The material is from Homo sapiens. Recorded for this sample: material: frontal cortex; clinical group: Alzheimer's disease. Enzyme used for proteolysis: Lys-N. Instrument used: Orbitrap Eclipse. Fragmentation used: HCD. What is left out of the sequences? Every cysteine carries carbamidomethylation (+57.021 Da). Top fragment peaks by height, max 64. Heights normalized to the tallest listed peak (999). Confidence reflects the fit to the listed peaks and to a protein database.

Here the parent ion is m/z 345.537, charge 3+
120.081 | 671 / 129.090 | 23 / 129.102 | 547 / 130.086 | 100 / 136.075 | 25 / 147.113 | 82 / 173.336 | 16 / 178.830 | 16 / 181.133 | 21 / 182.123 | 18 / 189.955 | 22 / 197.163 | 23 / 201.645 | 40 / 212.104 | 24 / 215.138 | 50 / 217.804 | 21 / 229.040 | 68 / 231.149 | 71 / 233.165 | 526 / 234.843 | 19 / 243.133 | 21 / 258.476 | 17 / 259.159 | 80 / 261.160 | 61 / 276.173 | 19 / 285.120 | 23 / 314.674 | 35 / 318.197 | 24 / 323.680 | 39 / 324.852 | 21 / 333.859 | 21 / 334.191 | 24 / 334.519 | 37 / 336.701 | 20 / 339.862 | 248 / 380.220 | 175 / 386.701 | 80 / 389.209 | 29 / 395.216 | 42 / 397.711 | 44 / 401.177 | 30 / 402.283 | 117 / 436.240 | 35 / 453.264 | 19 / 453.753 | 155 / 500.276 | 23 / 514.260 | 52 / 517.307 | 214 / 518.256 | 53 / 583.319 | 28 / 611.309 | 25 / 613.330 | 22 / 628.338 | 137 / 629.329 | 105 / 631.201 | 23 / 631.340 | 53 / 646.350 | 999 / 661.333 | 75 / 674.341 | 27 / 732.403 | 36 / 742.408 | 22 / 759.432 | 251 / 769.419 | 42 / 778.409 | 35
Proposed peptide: KFIEDRVK [0.99]
PTMs: none; Calculated monoisotopic mass: 1033.5920 Da; Bond coverage: 7 of 7; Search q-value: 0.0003; Source protein: T-complex protein 1 subunit zeta (CCT6A, P40227); Taxon: Homo sapiens; Order taken from the database: none
Ion assignments:
147.113	y1
402.283	y3
201.645	y3++
517.307	y4
259.159	y4++
646.350	y5
323.680	y5++
759.432	y6
380.220	y6++
453.753	y7++
276.173	b2
395.216	b6++
129.102	y1-H2O
130.086	y1-NH3
500.276	y4-NH3
628.338	y5-H2O
629.329	y5-NH3
314.674	y5-H2O++
742.408	y6-NH3
386.701	b6-NH3++
436.240	b7-NH3++
339.862	precursor-NH3+++
215.138	IE-CO internal
233.165	FI-CO internal
243.133	IE internal
261.160	FI internal
401.177	EDR internal
514.260	IEDR internal
120.081	imm F